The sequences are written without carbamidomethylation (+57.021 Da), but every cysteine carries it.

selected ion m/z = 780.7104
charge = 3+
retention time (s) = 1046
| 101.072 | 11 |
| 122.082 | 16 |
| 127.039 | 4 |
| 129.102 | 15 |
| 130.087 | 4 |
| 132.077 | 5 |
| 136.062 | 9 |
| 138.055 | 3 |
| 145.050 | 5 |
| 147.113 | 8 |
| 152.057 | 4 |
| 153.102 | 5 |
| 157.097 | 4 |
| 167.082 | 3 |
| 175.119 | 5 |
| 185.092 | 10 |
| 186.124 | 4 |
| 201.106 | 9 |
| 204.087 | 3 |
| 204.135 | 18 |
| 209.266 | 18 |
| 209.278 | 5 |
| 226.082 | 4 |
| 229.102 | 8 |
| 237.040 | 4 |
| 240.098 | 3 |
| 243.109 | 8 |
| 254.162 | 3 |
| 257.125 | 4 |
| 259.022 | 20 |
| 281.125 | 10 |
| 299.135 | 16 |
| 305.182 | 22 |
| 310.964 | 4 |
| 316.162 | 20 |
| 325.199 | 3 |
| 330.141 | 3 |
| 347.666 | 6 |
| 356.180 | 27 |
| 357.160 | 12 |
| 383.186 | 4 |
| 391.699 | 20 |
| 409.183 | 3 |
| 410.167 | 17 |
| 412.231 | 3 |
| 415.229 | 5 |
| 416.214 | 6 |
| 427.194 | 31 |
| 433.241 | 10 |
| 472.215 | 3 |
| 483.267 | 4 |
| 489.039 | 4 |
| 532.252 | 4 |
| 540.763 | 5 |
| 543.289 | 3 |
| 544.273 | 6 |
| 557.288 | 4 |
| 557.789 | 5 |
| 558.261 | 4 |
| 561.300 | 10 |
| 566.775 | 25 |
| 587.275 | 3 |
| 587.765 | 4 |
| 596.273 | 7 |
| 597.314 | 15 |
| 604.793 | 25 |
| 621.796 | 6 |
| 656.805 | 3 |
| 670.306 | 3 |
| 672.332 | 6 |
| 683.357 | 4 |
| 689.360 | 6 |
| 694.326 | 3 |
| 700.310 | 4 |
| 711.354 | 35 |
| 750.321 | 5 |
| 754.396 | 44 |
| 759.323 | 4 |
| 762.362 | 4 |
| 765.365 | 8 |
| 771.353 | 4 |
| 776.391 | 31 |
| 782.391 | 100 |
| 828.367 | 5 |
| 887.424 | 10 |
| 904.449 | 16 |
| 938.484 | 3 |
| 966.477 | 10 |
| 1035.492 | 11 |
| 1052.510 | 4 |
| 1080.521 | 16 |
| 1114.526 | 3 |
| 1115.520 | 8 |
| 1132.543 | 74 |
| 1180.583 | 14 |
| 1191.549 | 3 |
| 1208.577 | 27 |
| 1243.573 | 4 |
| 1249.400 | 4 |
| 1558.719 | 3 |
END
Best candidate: RPASANNAPSNQPMQSQQQTGK - 0.99
PTMs: none
Elemental formula: C93H154N34O35S
Calculated mass: 2339.1037 Da
Share of listed intensity explained: 80%
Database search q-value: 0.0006
Order not fixed by the main ion series: R1-P2, P9-S10
Interpreted peaks:
147.113  y1
204.135  y2
305.182  y3
433.241  y4
561.300  y5
689.360  y6
776.391  y7
904.449  y8
1035.492  y9
1132.543  y10
566.775  y10++
1558.719  y14
254.162  b2
325.199  b3
412.231  b4
483.267  b5
597.314  b6
711.354  b7
356.180  b7++
782.391  b8
391.699  b8++
966.477  b10
1080.521  b11
540.763  b11++
1208.577  b12
604.793  b12++
129.102  y1-H2O
130.087  y1-NH3
186.124  y2-H2O
415.229  y4-H2O
416.214  y4-NH3
543.289  y5-H2O
544.273  y5-NH3
672.332  y6-NH3
887.424  y8-NH3
1114.526  y10-H2O
1115.520  y10-NH3
558.261  y10-NH3++
1243.573  y11-NH3
621.796  y11-H2O++
771.353  y14-NH3++
694.326  b7-NH3
347.666  b7-NH3++
765.365  b8-NH3
383.186  b8-NH3++
532.252  b11-NH3++
1191.549  b12-NH3
596.273  b12-NH3++
683.357  a7
754.396  a8
938.484  a10
1180.583  a12
157.097  PS-CO internal
167.082  PS-H2O internal
185.092  PS internal
201.106  PM-CO internal
229.102  PM internal
243.109  NQ internal
257.125  QQ internal
281.125  PSN-H2O internal
299.135  PSN internal
330.141  SNQ internal
357.160  QPM internal
427.194  PSNQ internal
472.215  QSQQ internal
700.310  PMQSQQ internal
101.072  Q immonium

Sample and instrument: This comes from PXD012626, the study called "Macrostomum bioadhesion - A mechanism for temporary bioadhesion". The specimen is from Macrostomum lignano. Proteins were digested with trypsin. MS instrument: Q Exactive | fragmentation: HCD.